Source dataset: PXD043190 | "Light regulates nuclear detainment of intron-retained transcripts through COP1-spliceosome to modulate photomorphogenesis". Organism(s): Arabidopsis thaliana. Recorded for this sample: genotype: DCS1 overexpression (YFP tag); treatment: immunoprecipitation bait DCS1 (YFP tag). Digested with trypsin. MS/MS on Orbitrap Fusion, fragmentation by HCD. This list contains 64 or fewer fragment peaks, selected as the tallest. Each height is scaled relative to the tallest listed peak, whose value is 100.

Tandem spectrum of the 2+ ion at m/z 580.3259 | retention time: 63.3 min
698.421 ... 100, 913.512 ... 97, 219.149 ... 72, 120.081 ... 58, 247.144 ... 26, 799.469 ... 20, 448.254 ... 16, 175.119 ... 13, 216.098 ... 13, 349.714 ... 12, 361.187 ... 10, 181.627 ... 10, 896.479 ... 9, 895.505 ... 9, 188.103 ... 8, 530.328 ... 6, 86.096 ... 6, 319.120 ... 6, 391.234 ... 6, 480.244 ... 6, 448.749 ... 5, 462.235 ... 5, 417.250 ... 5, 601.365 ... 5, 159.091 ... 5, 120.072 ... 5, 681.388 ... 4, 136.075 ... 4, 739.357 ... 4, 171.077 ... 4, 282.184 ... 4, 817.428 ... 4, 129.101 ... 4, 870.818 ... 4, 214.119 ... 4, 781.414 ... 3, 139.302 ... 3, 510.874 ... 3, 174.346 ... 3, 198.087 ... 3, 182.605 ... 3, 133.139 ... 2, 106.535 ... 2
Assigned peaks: 86.096 immonium L/I, 120.081 immonium F, 175.119 y1, 188.103 int(NT-28), 198.087 int(NT-18), 214.119 int(VN), 216.098 int(NT), 219.149 a2, 247.144 b2, 349.714 y6^2+, 361.187 b3, 391.234 y7-18^2+, 417.250 y3, 448.254 y8-18^2+, 448.749 y8-17^2+, 462.235 b4, 530.328 y4, 601.365 y5, 681.388 y6-17, 698.421 y6, 799.469 y7, 895.505 y8-18, 896.479 y8-17, 913.512 y8
Best hit: FVNTPAIIER, probability 99%
Chemical formula: C53H86N14O15; Mass error: -2.1 ppm; Share of listed intensity explained: 87%; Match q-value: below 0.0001; Observed mass: 1158.637 Da